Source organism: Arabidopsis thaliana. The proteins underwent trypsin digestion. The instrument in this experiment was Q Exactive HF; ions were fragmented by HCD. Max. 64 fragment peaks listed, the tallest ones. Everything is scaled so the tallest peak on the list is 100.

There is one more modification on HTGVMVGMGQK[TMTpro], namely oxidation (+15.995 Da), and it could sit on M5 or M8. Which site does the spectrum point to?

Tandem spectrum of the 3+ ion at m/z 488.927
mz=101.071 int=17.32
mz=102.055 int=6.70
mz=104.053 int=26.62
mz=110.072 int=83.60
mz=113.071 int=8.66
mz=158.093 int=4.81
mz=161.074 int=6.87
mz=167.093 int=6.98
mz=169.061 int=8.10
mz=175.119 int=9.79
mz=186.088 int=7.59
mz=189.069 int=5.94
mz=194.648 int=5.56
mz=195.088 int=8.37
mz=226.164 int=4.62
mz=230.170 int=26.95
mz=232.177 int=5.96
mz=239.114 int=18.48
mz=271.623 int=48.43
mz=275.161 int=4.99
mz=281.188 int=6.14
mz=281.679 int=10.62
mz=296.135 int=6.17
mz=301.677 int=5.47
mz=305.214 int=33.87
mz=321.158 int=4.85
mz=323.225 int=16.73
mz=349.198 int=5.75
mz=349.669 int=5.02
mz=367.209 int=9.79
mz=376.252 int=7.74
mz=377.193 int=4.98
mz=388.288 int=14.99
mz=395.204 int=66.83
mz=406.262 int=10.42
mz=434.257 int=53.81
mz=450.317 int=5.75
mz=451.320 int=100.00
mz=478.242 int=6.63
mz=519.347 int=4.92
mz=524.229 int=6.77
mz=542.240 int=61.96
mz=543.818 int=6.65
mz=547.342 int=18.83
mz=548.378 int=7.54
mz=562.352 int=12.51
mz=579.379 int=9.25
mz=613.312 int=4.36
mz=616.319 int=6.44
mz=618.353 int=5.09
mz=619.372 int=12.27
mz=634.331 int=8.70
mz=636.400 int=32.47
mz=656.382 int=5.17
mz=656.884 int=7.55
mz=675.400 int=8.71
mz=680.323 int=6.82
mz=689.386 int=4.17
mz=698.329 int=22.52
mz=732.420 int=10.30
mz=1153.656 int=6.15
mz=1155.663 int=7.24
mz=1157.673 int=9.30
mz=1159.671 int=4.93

M5 is the site: HTGVM[Oxidation]VGMGQK[TMTpro]. The signal assigned to b_5²⁺ at 271.623, b_5 at 542.240 and b_7 at 698.329 is compatible with M5 and not with M8.

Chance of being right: 99%
Peaks accounted for: immonium Q = 101.071, immonium M = 104.053, immonium H = 110.072, internal GQ-CO = 158.093, internal GM-CO = 161.074, internal GQ = 186.088, internal GM = 189.069, y_1²⁺ = 226.164, b_2 = 239.114, b_5²⁺ = 271.623, y_2-NH3²⁺ = 281.679, b_3 = 296.135, tag ion = 305.214, b_6²⁺ = 321.158, b_7²⁺ = 349.669, a_4 = 367.209, b_4-H2O = 377.193, b_4 = 395.204, y_1 = 451.320, b_5-CH4SO = 478.242, b_5-H2O = 524.229, b_5 = 542.240, y_2-NH3 = 562.352, y_2 = 579.379, y_3-NH3 = 619.372, b_7-CH4SO = 634.331, y_3 = 636.400, b_7-H2O = 680.323, b_7 = 698.329